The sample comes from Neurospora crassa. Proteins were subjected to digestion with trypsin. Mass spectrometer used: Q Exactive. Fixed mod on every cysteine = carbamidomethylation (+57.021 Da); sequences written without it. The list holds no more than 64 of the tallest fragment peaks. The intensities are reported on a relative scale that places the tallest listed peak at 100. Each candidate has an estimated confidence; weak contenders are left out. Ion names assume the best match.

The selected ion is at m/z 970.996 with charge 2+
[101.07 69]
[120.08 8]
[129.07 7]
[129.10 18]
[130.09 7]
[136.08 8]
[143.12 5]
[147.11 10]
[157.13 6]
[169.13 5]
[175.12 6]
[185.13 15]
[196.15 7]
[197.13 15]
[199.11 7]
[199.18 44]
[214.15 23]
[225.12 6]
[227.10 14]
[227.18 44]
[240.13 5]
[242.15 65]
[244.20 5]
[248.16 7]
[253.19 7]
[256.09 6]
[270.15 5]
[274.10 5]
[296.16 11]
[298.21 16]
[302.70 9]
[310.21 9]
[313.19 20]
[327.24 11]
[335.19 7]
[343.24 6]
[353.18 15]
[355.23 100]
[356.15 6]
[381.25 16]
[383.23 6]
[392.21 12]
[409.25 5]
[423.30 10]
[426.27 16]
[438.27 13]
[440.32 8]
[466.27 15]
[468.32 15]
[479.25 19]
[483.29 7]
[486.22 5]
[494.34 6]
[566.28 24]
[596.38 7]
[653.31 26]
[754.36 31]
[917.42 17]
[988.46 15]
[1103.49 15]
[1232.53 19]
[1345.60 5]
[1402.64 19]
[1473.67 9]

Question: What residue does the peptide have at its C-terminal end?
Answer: Lysine (K)

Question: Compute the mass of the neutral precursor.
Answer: Subtract 1.00728 from the m/z and multiply the result by 2: 1939.977 Da.

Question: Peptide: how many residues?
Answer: 19 residues.

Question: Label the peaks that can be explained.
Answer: 147.11 is y1 +K, 248.16 is y2 +T, 335.19 is y3 +S, 392.21 is y4 +G, 479.25 is y5 +S, 566.28 is y6 +S, 653.31 is y7 +S, 754.36 is y8 +T, 917.42 is y9 +Y, 988.46 is y10 +A, 1103.49 is y11 +D, 1232.53 is y12 +E, 1402.64 is y14 +GI, 1473.67 is y15 +A, 227.18 is b2 +LL, 355.23 is b3 +Q, 468.32 is b4 +L, 596.38 is b6 +AG, 129.10 is y1-H2O, 130.09 is y1-NH3, 486.22 is y10-NH3 2+, 199.18 is a2, 327.24 is a3, 440.32 is a4, 129.07 is internal AG, 157.13 is internal LA-CO, 185.13 is internal LA, 214.15 is internal LQ-CO, 242.15 is internal LQ, 313.19 is internal QLA, 426.27 is internal LQLA, 101.07 is immonium Q, 136.08 is immonium Y

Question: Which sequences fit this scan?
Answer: LLQLAGIEDAYTSSSGSTK
Confidence: high

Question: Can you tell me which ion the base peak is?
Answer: That peak, m/z 355.23, is b3: the first 3 residues (LLQ), charge 1+.

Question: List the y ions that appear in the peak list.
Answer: y1, y2, y3, y4, y5, y6, y7, y8, y9, y10, y11, y12, y14 and y15.

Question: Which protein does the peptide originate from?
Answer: Small ribosomal subunit protein uS5 (NCU06047, Q7S503), residues 197 to 215.